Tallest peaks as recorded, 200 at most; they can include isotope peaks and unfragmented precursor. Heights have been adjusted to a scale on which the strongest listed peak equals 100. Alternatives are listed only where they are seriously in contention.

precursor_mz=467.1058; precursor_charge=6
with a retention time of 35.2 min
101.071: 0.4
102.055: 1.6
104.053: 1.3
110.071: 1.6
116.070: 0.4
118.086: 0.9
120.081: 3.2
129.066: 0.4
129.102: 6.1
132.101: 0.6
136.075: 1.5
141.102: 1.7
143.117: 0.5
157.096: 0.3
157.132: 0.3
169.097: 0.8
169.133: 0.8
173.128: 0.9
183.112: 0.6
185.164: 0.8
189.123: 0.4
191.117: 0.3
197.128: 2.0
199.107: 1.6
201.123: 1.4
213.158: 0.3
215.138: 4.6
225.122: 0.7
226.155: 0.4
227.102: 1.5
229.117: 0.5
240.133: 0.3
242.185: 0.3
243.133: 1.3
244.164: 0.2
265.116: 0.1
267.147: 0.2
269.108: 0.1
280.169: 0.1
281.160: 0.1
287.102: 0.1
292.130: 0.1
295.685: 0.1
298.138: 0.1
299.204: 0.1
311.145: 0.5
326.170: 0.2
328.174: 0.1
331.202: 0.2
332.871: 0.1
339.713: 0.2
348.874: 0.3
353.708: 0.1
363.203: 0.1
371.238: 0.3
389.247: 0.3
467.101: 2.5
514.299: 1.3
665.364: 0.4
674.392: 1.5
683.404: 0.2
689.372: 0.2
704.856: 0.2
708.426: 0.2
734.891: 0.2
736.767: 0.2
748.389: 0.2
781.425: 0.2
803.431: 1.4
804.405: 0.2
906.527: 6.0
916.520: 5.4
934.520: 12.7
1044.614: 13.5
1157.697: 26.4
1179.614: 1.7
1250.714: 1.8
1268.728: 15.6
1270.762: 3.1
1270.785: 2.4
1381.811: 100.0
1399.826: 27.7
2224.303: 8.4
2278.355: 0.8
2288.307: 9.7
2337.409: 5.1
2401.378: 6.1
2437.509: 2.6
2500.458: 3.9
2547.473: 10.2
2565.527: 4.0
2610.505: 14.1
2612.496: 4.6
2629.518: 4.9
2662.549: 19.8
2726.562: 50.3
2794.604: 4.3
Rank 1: APEVLPKPRMRGLLARRLRNHM[Oxidation]AV, probability 30%; APEVLPKPRM[Oxidation]RGLLARRLRNHMAV, probability 30%; none of these, probability 40%
The doubt is over which residue is modified.
Measured neutral mass: 2796.591 Da
Peaks accounted for (top candidate):
Imm-E: 102.055
Imm-M: 104.053
Imm-H: 110.071
y1: 118.086
a2: 141.102
b2: 169.097
y2: 189.123
b3: 298.138
internal-PEV: 326.170
precursor^6: 467.101
y21^2: 1250.714
y19-CH4SO: 2224.303
y19: 2288.307
y20: 2401.378
y21: 2500.458
y22-NH3: 2612.496
y22: 2629.518
b23-H2O: 2662.549
y23: 2726.562

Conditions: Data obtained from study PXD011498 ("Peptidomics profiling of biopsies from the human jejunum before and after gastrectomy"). Organism: Homo sapiens. The study asks whether the peptide hormone content of the human jejunum changes after total gastrectomy, which could explain the raised plasma GLP-1 and PYY seen after surgery. Jejunal biopsies taken at surgery were compared with endoscopic biopsies from the same site after surgery, using intact-peptide LC-MS/MS. Biopsies were homogenised in 6 M guanidine HCl, proteins were precipitated with 80% acetonitrile, and peptides were cleaned by HLB micro-elution SPE, then reduced and alkylated. Nano/normal-flow LC-MS/MS ran on a Q Exactive Plus with data-dependent acquisition; peptides were identified in Peaks. Sample details: material: jejunum biopsy tissue; extract: peptides, guanidine HCl homogenate, acetonitrile precipitation, HLB solid phase extraction, reduced and alkylated. The peptides went into the measurement without being digested by a protease.